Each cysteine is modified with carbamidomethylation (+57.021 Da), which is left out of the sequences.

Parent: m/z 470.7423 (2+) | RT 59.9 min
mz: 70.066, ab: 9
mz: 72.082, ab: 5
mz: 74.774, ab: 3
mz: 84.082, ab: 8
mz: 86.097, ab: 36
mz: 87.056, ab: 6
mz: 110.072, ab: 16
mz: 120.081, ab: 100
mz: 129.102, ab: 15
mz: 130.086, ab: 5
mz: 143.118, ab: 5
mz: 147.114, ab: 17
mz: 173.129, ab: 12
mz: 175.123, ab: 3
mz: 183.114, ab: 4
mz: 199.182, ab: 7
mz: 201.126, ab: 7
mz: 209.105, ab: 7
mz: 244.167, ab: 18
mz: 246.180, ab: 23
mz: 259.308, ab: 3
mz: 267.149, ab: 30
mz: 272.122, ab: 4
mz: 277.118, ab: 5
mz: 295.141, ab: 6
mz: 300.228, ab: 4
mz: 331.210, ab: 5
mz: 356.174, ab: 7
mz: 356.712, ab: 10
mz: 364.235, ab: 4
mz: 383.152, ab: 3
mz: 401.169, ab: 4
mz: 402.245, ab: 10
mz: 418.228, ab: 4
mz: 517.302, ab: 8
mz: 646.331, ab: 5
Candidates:
1. FFEVGDVK (99%)
Modified residues: none | Chemical formula: C45H65N9O13 | Calculated monoisotopic mass: 939.4702 Da | Precursor error: -0.1 ppm | Explained intensity: 56% | Backbone bonds with an ion: 5 of 7 | Source protein: 4-alpha-glucanotransferase (malQ, P0A3Q0) | Taxon: Streptococcus pneumoniae | Order taken from the database: G5-D6
Peaks accounted for:
147.114 → y1
246.180 → y2
418.228 → y4
517.302 → y5
646.331 → y6
295.141 → b2
129.102 → y1-H2O
130.086 → y1-NH3
267.149 → a2
272.122 → internal VGD
277.118 → internal FE
72.082 → Imm-V
84.082 → Imm-K-NH3
120.081 → Imm-F

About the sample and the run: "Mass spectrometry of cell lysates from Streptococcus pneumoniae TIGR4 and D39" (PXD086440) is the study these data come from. The study's record names Streptococcus pneumoniae TIGR4 and Streptococcus pneumoniae D39. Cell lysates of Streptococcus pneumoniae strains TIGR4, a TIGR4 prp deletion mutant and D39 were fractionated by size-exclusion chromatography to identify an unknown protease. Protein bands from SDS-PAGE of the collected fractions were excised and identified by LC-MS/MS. Sample conditions: strain: TIGR4; genotype: wild type; material: cell lysate; extract: size-exclusion fractions 4-5, >10 kDa, SDS-PAGE band. Digestion was done with trypsin. MS used: Q Exactive HF.